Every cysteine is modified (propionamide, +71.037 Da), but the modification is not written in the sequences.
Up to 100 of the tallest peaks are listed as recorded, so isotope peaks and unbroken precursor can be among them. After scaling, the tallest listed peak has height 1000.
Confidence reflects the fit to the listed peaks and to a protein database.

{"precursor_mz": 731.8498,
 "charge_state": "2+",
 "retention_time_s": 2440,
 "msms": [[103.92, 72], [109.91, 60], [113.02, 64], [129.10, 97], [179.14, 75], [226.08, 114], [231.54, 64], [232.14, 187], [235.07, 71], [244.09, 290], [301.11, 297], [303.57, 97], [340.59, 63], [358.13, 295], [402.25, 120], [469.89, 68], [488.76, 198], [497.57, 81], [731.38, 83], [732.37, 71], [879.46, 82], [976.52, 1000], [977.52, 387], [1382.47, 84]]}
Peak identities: 232.14 = y2 +GR | 402.25 = y4 +AV | 879.46 = y8 | 976.52 = y9 +P | 488.76 = y9²⁺ | 244.09 = b2 +(fo)-SQ | 301.11 = b3 +G | 358.13 = b4 +G | 226.08 = b2-H2O | 977.52 = y9 M+1
ID: (fo)-SQGGEPTYNVAVGR
Chance of being right: 0.90
PTMs: formylation on the N-terminus; Formula: C61H95N19O23; Theoretical neutral mass: 1461.6848 Da; Explained intensity: 74%; Backbone bonds with an ion: 7 of 13; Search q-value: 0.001; Protein: Profilin-2 (PFN2, Q09430); Location: 92-105; Species: Bos taurus

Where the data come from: Taxon: Bos taurus. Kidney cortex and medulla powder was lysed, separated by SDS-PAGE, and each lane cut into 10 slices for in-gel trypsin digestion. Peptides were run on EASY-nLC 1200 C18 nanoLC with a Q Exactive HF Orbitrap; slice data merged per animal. Conditions of this sample: strain: German Holstein; material: kidney cortex and medulla; medium: total mixed ration, 15% crude protein. Protease: trypsin. Acquisition instrument: Q Exactive HF.